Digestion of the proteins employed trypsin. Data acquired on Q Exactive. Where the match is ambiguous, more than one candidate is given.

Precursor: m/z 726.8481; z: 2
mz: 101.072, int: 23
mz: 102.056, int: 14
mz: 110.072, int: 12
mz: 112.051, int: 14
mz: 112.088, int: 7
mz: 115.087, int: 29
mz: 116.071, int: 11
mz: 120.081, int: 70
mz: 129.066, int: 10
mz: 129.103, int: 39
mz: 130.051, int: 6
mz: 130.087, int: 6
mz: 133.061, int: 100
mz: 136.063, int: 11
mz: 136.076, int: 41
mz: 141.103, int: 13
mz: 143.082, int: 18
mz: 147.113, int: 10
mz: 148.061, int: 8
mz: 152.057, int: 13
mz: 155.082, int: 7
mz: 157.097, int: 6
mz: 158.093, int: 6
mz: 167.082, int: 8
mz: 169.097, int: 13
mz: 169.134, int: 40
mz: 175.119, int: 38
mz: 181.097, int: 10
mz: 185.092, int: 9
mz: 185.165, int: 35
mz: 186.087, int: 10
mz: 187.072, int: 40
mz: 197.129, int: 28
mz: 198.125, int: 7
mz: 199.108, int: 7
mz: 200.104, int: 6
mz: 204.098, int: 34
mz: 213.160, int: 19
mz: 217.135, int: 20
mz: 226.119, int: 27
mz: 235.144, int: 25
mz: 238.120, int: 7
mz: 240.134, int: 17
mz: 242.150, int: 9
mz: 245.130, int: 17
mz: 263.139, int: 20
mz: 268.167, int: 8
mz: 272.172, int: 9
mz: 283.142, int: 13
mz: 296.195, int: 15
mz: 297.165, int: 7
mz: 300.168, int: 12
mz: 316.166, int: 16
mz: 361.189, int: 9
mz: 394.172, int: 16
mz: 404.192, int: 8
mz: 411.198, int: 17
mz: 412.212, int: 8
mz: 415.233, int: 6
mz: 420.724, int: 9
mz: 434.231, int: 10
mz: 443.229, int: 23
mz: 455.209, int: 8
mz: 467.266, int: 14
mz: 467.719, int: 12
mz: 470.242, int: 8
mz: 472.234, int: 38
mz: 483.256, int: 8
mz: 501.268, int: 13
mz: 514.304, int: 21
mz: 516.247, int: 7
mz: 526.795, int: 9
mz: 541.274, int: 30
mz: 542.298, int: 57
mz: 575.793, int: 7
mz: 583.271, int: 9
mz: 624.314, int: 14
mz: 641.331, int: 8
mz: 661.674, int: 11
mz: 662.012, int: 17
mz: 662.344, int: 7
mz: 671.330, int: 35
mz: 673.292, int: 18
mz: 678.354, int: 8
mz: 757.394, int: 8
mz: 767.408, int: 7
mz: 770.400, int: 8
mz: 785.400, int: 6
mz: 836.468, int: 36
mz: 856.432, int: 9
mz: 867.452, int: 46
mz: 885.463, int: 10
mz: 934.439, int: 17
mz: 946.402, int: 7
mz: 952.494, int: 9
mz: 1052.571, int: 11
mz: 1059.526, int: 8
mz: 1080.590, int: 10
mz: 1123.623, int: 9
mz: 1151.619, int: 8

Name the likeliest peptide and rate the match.
VLT[Phospho]PTRADPFAAN
Confidence: 0.99
Alternatives: none in contention

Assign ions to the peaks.
112.088: R-NH3 immonium, 120.081: F immonium, 133.061: y1, 185.165: a2, 186.087: y2-H2O, 187.072: y2-NH3, 204.098: y2, 213.160: b2, 296.195: b3-H3PO4, 316.166: PFA internal, 394.172: b3, 404.192: y4-H2O, 467.266: b9-H3PO4++, 467.719: b8++, 516.247: b9++, 541.274: PTRAD internal, 836.468: b8-H3PO4, 934.439: b8, 1059.526: y10, 1080.590: b10-H3PO4, 1151.619: b11-H3PO4

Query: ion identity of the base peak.
m/z 133.061: y1, the last residue (N), charge 1+.

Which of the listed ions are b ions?
b2, b3, b8 and b9.